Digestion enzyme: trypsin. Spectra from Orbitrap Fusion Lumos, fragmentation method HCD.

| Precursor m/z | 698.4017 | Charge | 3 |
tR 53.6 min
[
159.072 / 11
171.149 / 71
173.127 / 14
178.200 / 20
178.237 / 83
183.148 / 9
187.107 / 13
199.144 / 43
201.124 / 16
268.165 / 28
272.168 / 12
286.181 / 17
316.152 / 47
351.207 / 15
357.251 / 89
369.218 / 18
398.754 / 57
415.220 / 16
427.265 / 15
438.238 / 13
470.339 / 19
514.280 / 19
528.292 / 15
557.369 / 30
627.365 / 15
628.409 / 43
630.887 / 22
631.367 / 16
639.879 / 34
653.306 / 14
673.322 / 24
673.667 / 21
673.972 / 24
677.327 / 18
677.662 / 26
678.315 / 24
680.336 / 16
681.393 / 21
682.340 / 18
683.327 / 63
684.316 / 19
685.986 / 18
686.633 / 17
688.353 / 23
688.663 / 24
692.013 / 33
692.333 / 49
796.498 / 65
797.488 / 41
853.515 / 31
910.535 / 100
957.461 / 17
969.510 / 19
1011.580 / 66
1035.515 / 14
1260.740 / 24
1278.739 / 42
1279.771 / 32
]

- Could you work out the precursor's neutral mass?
  Using (m/z − 1.00728) × 3, the mass is 2092.183 Da.

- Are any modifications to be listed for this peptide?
  The answer is no.

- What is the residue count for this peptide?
  22 residues in total.

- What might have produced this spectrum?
  #1 VVSLDLSTPGLTGGPAASLPLK (99%)

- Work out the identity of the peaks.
  910.535 is y10, 357.251 is y3, 171.149 is a2, 1011.580 is y11, 796.498 is y8, 398.754 is y8^2+, 316.152 is int SLD, 199.144 is b2, 628.409 is y6, 1278.739 is y14, 639.879 is y14^2+, 853.515 is y9, 557.369 is y5, 268.165 is b3-H2O, 1260.740 is y14-H2O, 681.393 is y15-H2O^2+, 514.280 is b5, 969.510 is b10, 470.339 is y4, 286.181 is b3, 201.124 is int SL, 415.220 is int VSLD, 631.367 is y14-NH3^2+, 427.265 is y9^2+, 627.365 is b6, 173.127 is int SL-CO, 187.107 is int VS

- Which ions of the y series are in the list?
  y3, y4, y5, y6, y8, y9, y10, y11 and y14.

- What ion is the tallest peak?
  The ion y10 gives the peak at m/z 910.535; it corresponds to the last 10 residues (GGPAASLPLK), charge 1+.

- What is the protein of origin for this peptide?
  Uncharacterized protein (I4F81_002158, A0ACC3BNJ2, Pyropia yezoensis), residues 327 to 348.

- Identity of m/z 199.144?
  The identity of the m/z 199.144 peak is b2: the first 2 residues (VV), charge 1+.